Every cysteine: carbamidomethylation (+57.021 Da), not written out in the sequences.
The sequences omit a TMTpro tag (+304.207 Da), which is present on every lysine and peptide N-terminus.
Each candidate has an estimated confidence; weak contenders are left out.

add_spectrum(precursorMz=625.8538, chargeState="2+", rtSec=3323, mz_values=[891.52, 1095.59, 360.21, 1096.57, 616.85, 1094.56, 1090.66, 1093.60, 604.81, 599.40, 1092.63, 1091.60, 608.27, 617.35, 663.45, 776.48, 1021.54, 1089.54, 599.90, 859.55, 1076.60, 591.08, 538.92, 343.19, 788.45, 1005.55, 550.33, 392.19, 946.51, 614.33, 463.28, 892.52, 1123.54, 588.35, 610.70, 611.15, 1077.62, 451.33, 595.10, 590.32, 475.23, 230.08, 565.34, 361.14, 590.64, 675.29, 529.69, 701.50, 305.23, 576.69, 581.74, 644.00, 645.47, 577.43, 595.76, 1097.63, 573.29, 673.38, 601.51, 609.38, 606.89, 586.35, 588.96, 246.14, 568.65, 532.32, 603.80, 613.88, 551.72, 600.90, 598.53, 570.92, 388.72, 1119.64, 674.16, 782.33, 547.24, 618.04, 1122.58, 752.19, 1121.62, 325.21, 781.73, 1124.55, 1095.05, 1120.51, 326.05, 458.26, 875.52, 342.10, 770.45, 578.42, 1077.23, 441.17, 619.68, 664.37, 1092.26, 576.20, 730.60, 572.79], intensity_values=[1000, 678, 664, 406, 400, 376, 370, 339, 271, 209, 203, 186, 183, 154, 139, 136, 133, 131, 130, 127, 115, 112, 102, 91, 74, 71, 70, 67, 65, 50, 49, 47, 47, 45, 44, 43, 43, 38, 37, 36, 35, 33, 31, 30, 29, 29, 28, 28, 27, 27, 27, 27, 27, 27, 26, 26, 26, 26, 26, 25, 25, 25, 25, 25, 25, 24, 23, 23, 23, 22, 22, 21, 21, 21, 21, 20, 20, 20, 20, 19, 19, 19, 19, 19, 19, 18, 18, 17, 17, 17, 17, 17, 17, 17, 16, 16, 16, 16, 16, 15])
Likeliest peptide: SASILDNAR
Assignment confidence: 99%
Modifications: only the fixed ones
Calculated mass: 1249.6951 Da
Error: -1.6 ppm
Source protein: DUF676 domain-containing protein (KY5_3666, A0A291QB45)
Organism: Streptomyces formicae
Residues whose order the peaks leave open: none
Fragment assignments: 246.14 = y2 | 343.19 = y3-NH3 | 360.21 = y3 | 361.14 = y3 isotope | 392.19 = b1 | 463.28 = b2 | 475.23 = y4 | 532.32 = b3-H2O | 550.33 = b3 | 588.35 = y5 | 616.85 = p-H2O++ | 645.47 = b4-H2O | 663.45 = b4 | 664.37 = b4 isotope | 701.50 = y6 | 776.48 = b5 | 788.45 = y7 | 859.55 = y8 | 891.52 = b6 | 892.52 = b6 isotope | 1005.55 = b7 | 1076.60 = b8

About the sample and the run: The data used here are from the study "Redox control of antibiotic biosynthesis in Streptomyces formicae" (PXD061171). Material from Streptomyces formicae was analysed. Sample details: material: whole-cell biomass; medium: SFM agar; time: 5 days growth. Proteins were subjected to digestion with trypsin. For these measurements the instrument was Orbitrap Eclipse and fragmentation was done by CID. Fragment tolerance: 0.5 m/z.